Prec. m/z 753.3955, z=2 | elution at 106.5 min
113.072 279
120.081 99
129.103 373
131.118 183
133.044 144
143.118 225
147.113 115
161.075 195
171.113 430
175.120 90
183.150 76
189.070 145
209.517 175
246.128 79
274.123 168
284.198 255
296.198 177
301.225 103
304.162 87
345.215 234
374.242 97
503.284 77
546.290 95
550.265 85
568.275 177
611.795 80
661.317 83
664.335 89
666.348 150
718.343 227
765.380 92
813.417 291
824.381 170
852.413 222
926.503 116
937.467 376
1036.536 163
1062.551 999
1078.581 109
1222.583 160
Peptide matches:
  AVLC(cam)PLSTGFDPTK (90%)
Monoisotopic mass: 1504.7596 Da
Precursor mass error: +11.2 ppm
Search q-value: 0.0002
Peptide ends: one end was not made by the enzyme
Stretches of unproven order: A1-V2, P5-L6, G9-D11, P12-T13
Matched peaks: 147.11 is y(1) | 345.22 is y(3) | 664.34 is y(6) | 765.38 is y(7) | 852.41 is y(8) | 1062.55 is y(10) | 1222.58 is y(11) | 611.80 is y(11)^2+ | 171.11 is b(2) | 284.20 is b(3) | 129.10 is y(1)-H2O | 143.12 is a(2) | 246.13 is int(LC(cam)-CO) | 274.12 is int(LC(cam)) | 120.08 is F immonium | 133.04 is C(cam) immonium

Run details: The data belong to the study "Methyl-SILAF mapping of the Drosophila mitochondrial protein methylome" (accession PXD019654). The sample comes from Drosophila melanogaster. The study maps mitochondrial protein methylation in Drosophila larvae using stable isotope labelling of amino acids in flies (methyl-SILAF) on holidic food. These runs appear to test whether folate species contribute methyl groups to proteins: larvae were fed heavy-labelled serine and total lysates were compared with a background run. The digesting enzyme was trypsin. MS2 fragmentation method: HCD.